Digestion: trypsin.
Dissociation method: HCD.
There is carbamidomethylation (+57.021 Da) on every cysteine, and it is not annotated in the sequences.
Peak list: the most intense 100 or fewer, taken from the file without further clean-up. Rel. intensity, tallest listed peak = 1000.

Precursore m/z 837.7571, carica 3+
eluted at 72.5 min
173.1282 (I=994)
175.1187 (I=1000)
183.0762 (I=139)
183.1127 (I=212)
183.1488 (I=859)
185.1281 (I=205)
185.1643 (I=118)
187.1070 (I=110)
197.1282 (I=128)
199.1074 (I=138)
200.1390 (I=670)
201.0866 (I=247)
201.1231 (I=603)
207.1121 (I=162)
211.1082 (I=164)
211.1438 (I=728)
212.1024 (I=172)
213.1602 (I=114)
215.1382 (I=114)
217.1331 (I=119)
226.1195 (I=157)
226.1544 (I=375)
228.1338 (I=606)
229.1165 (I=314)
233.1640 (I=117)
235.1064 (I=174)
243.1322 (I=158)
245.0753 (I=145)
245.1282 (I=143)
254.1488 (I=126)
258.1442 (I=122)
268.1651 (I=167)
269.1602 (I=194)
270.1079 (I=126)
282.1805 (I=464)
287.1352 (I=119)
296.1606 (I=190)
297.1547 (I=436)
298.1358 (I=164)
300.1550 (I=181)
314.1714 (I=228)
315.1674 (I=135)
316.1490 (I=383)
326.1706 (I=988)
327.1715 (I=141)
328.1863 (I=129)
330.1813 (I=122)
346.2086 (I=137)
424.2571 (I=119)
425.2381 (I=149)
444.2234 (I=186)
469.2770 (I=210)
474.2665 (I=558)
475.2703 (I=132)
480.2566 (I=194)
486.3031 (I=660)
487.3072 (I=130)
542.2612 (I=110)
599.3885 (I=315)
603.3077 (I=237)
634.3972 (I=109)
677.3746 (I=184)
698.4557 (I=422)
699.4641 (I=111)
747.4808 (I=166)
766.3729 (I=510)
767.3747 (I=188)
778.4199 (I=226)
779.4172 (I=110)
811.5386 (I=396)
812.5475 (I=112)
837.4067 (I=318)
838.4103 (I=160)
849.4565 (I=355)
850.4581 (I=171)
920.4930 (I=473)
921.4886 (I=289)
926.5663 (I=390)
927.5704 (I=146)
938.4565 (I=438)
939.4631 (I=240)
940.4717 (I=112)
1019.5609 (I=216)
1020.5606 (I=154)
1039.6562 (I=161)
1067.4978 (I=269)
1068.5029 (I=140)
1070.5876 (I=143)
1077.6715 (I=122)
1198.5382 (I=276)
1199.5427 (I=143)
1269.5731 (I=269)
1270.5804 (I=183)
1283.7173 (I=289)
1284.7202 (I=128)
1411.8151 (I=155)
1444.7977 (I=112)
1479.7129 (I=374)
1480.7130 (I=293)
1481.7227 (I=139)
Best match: NLSFIEAASVPLAMETAYEGLER, confident
PTMs: none | Monoisotopic mass: 2510.2363 Da | Precursor mass error: +5.2 ppm | Backbone bonds with an ion: 11 of 22 | Order not fixed by the main ion series: N1-L2, F4-V10, P11-L12, T16-A17, G20-E22
What each peak is:
| m/z | ion |
|---|---|
| 175.1187 | y1 |
| 200.1390 | a2 |
| 211.1082 | b2-NH3 |
| 228.1338 | b2 |
| 258.1442 | internal ASV |
| 282.1805 | internal PLA |
| 287.1352 | y2-NH3 |
| 296.1606 | internal IEA-H2O |
| 297.1547 | b3-H2O |
| 298.1358 | b3-NH3 |
| 300.1550 | internal EGL |
| 314.1714 | internal IEA |
| 315.1674 | b3 |
| 444.2234 | b4-H2O |
| 474.2665 | y4 |
| 475.2703 | y4+i |
| 542.2612 | internal PLAME |
| 603.3077 | y5 |
| 766.3729 | y6 |
| 767.3747 | y6+i |
| 938.4565 | y8 |
| 939.4631 | y8+i |
| 940.4717 | y8+2i |
| 1067.4978 | y9 |
| 1068.5029 | y9+i |
| 1198.5382 | y10 |
| 1199.5427 | y10+i |
| 1269.5731 | y11 |
| 1270.5804 | y11+i |
| 1479.7129 | y13 |
| 1480.7130 | y13+i |
| 1481.7227 | y13+2i |
Probably co-isolated: LAGTSSVINNLPLDVVAATFNLQR (3+, m/z 838.46): b2 185.1281, y5 677.3746, y6 778.4199, y7 849.4565, y8 920.4930, y9 1019.5609, b11 1070.5876